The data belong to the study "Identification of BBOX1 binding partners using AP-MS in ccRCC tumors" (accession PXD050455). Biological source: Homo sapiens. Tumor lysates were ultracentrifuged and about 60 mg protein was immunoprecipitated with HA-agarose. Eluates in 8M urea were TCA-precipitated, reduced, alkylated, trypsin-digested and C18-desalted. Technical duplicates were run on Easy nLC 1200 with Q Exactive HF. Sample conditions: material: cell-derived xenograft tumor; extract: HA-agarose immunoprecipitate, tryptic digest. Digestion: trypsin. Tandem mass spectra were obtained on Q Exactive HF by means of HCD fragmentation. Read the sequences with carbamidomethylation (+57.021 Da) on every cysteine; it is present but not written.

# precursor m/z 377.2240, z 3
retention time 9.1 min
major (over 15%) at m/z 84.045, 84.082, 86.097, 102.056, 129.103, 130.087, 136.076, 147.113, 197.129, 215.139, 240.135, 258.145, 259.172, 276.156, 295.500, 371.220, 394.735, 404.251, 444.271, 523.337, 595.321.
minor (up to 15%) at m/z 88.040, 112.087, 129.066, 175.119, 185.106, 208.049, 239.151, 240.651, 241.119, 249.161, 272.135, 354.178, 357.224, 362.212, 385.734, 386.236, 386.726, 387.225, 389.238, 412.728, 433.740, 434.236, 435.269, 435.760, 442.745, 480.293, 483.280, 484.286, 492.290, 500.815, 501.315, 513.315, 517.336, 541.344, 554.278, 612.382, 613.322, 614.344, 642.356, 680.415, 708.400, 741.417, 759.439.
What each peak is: E-H2O immonium at 84.045, K-NH3 immonium at 84.082, L/I immonium at 86.097, D immonium at 88.040, a1 at 102.056, R-NH3 immonium at 112.087, y1-H2O at 129.103, y1-NH3 at 130.087, y1 at 147.113, a2 at 215.139, b4-H2O++ at 240.651, y2-H2O at 258.145, y4++ at 259.172, RD internal at 272.135, y2 at 276.156, prec-H2O+++ at 371.220, y6-H2O++ at 385.734, y3-H2O at 386.236, y3-NH3 at 387.225, y6++ at 394.735, y3 at 404.251, y7-H2O++ at 435.269, y7-NH3++ at 435.760, y7++ at 444.271, b4-H2O at 480.293, b8-H2O++ at 483.280, IVRD internal at 484.286, y8++ at 500.815, RDIK internal at 513.315, y4 at 517.336, b5-H2O at 595.321, b6-H2O at 708.400
First choice: EIVRDIKEK
How sure: firm, 99%
Lower-ranked matches: n/a
Modified residues: none
Elemental formula: C49H88N14O16
Theoretical neutral mass: 1128.6503 Da
Bond coverage: 7 of 8